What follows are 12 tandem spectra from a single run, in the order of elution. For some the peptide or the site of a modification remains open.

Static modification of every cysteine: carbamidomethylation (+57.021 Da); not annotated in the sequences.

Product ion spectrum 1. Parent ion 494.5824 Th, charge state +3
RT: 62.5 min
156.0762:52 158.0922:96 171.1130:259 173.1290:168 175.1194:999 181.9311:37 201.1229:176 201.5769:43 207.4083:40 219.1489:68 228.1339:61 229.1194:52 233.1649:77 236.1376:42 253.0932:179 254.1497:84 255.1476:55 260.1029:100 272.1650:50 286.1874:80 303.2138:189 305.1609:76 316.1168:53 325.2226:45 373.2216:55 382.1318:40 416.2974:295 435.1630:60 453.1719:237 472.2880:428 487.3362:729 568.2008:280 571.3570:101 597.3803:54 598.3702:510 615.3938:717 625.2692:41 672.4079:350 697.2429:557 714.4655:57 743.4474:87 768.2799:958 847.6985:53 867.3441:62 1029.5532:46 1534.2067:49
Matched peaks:
175.12 → y1 +R
303.21 → y2 +K
416.30 → y3 +L
487.34 → y4 +A
615.39 → y5 +Q
714.47 → y6 +V
316.12 → b3 +(+27.99)-DAT
453.17 → b4 +H
568.20 → b5 +D
697.24 → b6 +E
768.28 → b7 +A
867.34 → b8 +V
158.09 → y1-NH3
286.19 → y2-NH3
598.37 → y5-NH3
435.16 → b4-H2O
171.11 → int AV
228.13 → int VQ
253.09 → int HD
Potential peptides:
* (+27.99)-DATHDEAVQALKR	highly likely, 85%

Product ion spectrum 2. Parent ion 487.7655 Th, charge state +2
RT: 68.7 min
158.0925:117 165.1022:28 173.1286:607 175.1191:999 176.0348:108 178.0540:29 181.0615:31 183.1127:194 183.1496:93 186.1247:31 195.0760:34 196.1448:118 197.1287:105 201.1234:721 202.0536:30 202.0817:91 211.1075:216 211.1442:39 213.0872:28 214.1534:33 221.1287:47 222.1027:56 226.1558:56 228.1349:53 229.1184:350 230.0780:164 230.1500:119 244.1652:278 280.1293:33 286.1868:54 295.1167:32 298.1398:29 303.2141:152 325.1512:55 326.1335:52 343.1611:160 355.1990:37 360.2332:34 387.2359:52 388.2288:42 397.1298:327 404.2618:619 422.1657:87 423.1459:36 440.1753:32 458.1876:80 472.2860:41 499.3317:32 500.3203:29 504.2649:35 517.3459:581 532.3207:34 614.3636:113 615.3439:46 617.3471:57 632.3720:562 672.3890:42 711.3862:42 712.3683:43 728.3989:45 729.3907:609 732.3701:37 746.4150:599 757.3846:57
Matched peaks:
175.12 → y1 +R
303.21 → y2 +K
404.26 → y3 +T
517.35 → y4 +I
632.37 → y5 +D
746.42 → y6 +N
229.12 → b2 +(+27.99)-SL
343.16 → b3 +N
458.19 → b4 +D
158.09 → y1-NH3
286.19 → y2-NH3
387.24 → y3-NH3
499.33 → y4-H2O
500.32 → y4-NH3
614.36 → y5-H2O
615.34 → y5-NH3
728.40 → y6-H2O
729.39 → y6-NH3
211.11 → b2-H2O
325.15 → b3-H2O
326.13 → b3-NH3
440.18 → b4-H2O
201.12 → a2
202.08 → int ND-CO
228.13 → int LN
230.08 → int ND
230.15 → int TK
Potential peptides:
* (+27.99)-SLNDITKR	more likely than not, 80%
* S(+27.99)LNDITKR	less likely, 10%

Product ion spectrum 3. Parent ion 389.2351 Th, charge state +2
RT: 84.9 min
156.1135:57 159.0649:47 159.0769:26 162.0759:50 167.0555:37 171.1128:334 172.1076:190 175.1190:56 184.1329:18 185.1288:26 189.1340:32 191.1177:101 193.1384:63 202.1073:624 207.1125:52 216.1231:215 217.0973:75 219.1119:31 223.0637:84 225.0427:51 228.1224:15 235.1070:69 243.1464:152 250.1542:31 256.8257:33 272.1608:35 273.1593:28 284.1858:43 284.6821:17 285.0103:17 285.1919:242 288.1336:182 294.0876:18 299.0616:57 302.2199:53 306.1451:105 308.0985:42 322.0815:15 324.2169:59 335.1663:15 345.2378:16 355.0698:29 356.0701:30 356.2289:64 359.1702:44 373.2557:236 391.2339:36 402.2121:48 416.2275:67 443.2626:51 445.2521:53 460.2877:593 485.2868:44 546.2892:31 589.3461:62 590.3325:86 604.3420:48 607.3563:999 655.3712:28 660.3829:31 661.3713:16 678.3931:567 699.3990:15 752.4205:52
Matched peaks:
189.13 → y1 +R(+14.02)
302.22 → y2 +L
373.26 → y3 +A
460.29 → y4 +S
607.36 → y5 +F
678.39 → y6 +A
171.11 → b2 +VA
172.11 → y1-NH3
285.19 → y2-NH3
356.23 → y3-NH3
443.26 → y4-NH3
590.33 → y5-NH3
660.38 → y6-H2O
661.37 → y6-NH3
159.08 → int SA
185.13 → int AL
191.12 → int AF-CO
207.11 → int FS-CO
217.10 → int FS-H2O
219.11 → int AF
235.11 → int FS
272.16 → int SAL
288.13 → int AFS-H2O
306.15 → int AFS
Potential peptides:
* VAFSALR(+14.02)	highly likely, 90%

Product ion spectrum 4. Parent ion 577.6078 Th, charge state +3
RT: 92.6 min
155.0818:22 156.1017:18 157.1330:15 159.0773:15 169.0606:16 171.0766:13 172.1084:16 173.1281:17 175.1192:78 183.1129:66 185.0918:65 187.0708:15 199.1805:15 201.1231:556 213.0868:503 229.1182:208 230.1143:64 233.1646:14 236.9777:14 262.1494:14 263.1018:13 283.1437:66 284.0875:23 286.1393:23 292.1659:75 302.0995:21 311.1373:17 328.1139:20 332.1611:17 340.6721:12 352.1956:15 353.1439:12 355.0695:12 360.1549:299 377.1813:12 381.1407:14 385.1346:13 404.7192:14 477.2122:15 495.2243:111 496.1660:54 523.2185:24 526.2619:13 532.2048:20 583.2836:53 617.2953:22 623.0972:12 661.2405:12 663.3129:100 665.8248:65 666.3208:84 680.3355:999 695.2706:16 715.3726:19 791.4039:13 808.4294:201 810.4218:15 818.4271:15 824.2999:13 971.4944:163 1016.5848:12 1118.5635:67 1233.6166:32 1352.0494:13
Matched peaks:
352.20 → y2 +YR(+14.02)
526.26 → y4 +SS
583.28 → y5 +G
680.34 → y6 +P
340.67 → y6²⁺
808.43 → y7 +K
404.72 → y7²⁺
971.49 → y8 +Y
1118.56 → y9 +F
617.30 → y10²⁺ +D
665.82 → y11²⁺ +P
229.12 → b2 +VE
286.14 → b3 +G
172.11 → y1-NH3
283.14 → y5-H2O²⁺
663.31 → y6-NH3
332.16 → y6-NH3²⁺
791.40 → y7-NH3
201.12 → a2
155.08 → int PG
159.08 → int EG-CO
169.06 → int EG-H2O
185.09 → int DP-CO
187.07 → int EG
213.09 → int DP
263.10 → int DF
284.09 → int EGD-H2O
292.17 → int YK
302.10 → int EGD
311.14 → int FY
328.11 → int DPD
360.15 → int PDF
385.13 → int GDPD
523.22 → int PDFY
666.32 → y11²⁺ 13C
Potential peptides:
* VEGDPDFYKPGSSYR(+14.02)	more likely than not, 80%

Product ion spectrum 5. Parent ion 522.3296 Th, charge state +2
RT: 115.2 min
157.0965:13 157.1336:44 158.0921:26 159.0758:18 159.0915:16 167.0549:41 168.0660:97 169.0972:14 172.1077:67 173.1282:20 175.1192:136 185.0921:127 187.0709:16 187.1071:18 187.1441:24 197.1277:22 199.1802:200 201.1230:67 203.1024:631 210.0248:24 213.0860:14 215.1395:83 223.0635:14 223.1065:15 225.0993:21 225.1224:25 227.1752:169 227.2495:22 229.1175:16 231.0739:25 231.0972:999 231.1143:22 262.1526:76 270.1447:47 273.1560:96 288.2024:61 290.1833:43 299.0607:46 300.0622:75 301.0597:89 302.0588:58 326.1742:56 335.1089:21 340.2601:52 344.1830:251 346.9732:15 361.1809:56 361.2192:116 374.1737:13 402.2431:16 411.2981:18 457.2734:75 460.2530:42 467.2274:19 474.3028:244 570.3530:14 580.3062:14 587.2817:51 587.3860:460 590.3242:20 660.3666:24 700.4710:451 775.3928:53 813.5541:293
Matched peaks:
290.18 → y2 +TR(+14.02)
361.22 → y3 +A
474.30 → y4 +L
587.39 → y5 +I
700.47 → y6 +I
813.55 → y7 +I
231.10 → b2 +TE
344.18 → b3 +I
570.35 → b5 +II
172.11 → y1-NH3
273.16 → y2-NH3
213.09 → b2-H2O
326.17 → b3-H2O
203.10 → a2
199.18 → int II-CO
227.18 → int II
340.26 → int III
411.30 → int IILA
Potential peptides:
* TEIIILATR(+14.02)	about even, 60%

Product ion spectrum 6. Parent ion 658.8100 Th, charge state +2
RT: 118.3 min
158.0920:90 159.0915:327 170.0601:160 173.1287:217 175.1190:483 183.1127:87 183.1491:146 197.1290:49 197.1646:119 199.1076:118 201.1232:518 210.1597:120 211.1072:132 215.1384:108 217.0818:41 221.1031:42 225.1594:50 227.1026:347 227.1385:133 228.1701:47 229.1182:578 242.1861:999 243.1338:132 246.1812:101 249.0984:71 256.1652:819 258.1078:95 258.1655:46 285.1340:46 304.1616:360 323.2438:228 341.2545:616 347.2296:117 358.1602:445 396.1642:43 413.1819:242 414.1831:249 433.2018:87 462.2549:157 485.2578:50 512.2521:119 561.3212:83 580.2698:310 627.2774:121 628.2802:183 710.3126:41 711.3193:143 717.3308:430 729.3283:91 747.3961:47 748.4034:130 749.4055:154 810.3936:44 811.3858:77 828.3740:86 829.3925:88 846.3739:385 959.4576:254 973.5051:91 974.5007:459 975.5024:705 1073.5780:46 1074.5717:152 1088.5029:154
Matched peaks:
175.12 → y1 +R
304.16 → y2 +E
433.20 → y3 +E
580.27 → y4 +F
717.33 → y5 +H
846.37 → y6 +E
959.46 → y7 +L
1088.50 → y8 +E
229.12 → b2 +(+27.99)-SI
358.16 → b3 +E
158.09 → y1-NH3
211.11 → b2-H2O
201.12 → a2
485.26 → int IELE
Potential peptides:
* (+27.99)-SIELEHFEER	more likely than not, 80%
* S(+27.99)IELEHFEER	less likely, 10%

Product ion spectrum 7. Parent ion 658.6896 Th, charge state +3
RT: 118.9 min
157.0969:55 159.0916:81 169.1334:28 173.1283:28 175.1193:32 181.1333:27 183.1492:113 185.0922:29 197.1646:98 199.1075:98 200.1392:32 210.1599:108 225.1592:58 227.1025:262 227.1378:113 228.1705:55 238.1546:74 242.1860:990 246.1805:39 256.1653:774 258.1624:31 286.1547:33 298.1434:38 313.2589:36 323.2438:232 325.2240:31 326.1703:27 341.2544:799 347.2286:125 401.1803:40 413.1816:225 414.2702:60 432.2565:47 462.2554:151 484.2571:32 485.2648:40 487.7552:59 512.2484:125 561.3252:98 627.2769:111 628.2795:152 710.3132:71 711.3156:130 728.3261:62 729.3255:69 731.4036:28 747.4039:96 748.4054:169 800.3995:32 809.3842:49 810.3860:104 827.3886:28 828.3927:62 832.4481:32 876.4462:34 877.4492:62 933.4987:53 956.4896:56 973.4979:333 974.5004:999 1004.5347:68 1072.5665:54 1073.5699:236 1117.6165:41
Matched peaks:
175.12 → y1 +R
432.26 → y3 +KE
731.40 → y6 +ALD
832.45 → y7 +T
933.50 → y8 +T
1004.53 → y9 +A
1117.62 → y10 +I
185.09 → b2 +PS
286.15 → y2-H2O
157.10 → a2
Potential peptides:
* PSSTAAGVSVIATTALDKER	highly likely, 90%

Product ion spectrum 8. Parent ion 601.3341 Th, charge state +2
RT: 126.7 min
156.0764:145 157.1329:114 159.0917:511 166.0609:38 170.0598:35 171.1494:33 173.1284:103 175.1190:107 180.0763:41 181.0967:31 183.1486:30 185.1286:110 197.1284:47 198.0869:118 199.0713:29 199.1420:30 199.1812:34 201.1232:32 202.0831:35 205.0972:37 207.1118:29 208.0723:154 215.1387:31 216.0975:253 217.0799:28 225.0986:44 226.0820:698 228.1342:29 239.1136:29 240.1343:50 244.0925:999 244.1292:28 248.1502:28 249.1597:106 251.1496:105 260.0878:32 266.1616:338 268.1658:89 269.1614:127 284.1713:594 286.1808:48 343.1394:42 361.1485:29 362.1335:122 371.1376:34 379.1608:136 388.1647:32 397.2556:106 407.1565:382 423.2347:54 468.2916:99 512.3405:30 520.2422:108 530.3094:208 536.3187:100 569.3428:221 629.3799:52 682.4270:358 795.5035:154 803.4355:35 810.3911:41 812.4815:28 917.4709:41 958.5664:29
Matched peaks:
284.17 → y2 +HK
397.26 → y3 +I
468.29 → y4 +A
569.34 → y5 +T
682.43 → y6 +L
795.50 → y7 +L
958.57 → y8 +Y
244.09 → b2 +(+27.99)-SQ
407.16 → b3 +Y
520.24 → b4 +L
266.16 → y2-H2O
226.08 → b2-H2O
216.10 → a2
379.16 → a3
157.13 → int AI-CO
185.13 → int AI
197.13 → int LT-H2O
215.14 → int LT
251.15 → int IH
423.23 → int TAIH
Potential peptides:
* (+27.99)-SQYLLTAIHK	highly likely, 90%

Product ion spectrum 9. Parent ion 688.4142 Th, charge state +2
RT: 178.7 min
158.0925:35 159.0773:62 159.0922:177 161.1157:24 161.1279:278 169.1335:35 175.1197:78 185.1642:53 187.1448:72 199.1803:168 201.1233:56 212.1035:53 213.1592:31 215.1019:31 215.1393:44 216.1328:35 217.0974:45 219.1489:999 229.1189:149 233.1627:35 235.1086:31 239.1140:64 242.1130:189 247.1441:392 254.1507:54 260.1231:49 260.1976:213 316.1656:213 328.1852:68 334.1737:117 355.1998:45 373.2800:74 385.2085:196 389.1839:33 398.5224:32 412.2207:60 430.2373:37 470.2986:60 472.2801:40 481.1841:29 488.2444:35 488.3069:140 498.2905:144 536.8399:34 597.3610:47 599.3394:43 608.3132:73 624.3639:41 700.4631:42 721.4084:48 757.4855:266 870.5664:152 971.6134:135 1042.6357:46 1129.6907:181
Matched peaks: none
Potential peptides: no reliable match

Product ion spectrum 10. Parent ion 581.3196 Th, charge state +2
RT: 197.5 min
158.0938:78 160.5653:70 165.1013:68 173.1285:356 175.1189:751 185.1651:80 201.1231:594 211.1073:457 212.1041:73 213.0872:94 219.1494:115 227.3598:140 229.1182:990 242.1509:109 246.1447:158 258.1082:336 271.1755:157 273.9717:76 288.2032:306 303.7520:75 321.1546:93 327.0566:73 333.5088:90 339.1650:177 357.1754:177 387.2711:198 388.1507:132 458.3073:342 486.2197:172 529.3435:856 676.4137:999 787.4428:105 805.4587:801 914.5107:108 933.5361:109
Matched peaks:
175.12 → y1 +R
288.20 → y2 +L
387.27 → y3 +V
458.31 → y4 +A
529.34 → y5 +A
676.41 → y6 +F
805.46 → y7 +E
229.12 → b2 +(+27.99)-SL
357.18 → b3 +Q
486.22 → b4 +E
158.09 → y1-NH3
271.18 → y2-NH3
787.44 → y7-H2O
211.11 → b2-H2O
339.17 → b3-H2O
201.12 → a2
242.15 → int LQ
258.11 → int QE
Potential peptides:
* (+27.99)-SLQEFAAVLR	highly likely, 85%

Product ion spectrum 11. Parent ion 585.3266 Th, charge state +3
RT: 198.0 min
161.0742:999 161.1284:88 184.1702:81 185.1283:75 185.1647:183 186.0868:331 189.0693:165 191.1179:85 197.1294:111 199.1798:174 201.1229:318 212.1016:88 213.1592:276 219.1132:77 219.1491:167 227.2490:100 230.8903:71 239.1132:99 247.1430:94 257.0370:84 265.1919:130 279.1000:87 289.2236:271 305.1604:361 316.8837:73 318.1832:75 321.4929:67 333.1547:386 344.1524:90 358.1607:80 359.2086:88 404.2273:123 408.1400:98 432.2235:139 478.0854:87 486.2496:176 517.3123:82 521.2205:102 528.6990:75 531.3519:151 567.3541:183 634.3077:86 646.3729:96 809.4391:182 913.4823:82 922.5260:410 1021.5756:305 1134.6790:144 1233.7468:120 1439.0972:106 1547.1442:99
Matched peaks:
289.22 → y2 +K(+14.02)K
531.35 → y4 +EI
646.37 → y5 +D
809.44 → y6 +Y
922.53 → y7 +L
1134.68 → y9 +LV
1233.75 → y10 +V
189.07 → b2 +GM
521.22 → b6
161.07 → a2
186.09 → int GGA
318.18 → int AFV
333.15 → int GGAF
358.16 → int DEI
408.14 → int YDE
Potential peptides:
* GMGGAFVLVLYDEIK(+14.02)K	about even, 60%
* GMGGAFVLVLYDEIKK(+14.02)	less likely, 25%
* GMGGAFVLVLYDE(+14.02)IKK	less likely, 5%

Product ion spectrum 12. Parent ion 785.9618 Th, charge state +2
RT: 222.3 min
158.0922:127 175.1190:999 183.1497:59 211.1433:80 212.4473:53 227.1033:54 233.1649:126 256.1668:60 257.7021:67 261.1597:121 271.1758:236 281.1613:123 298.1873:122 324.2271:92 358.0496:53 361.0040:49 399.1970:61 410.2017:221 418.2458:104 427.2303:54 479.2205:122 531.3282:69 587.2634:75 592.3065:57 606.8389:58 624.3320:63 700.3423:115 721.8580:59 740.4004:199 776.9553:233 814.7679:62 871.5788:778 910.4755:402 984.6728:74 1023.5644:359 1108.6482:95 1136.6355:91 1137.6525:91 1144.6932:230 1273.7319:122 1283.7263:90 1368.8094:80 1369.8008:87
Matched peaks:
175.12 → y1 +R
871.58 → y7
984.67 → y8 +L
1144.69 → y9 +C
1273.73 → y10 +E
298.19 → b2 +(+27.99)-LR
427.23 → b3 +E
587.26 → b4 +C
700.34 → b5 +L
399.20 → b6²⁺ +P
910.48 → b7 +L
1023.56 → b8 +I
1136.64 → b9 +I
1283.73 → b10 +F
158.09 → y1-NH3
271.18 → y2-NH3
418.25 → y3-NH3
531.33 → y4-NH3
281.16 → b2-NH3
410.20 → b3-NH3
1108.65 → a9
776.96 → p-H2O²⁺
183.15 → int LP-CO
211.14 → int LP
233.16 → int IF-CO
261.16 → int IF
324.23 → int LPL
Potential peptides:
* (+27.99)-LRECLPLIIFLR	highly likely, 85%

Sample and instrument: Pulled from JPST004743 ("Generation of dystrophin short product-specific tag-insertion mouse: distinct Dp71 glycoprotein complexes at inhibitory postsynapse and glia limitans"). organism=Mus musculus. Cleaved with trypsin. The measurements used Q Exactive as the mass spectrometer and HCD for fragmentation.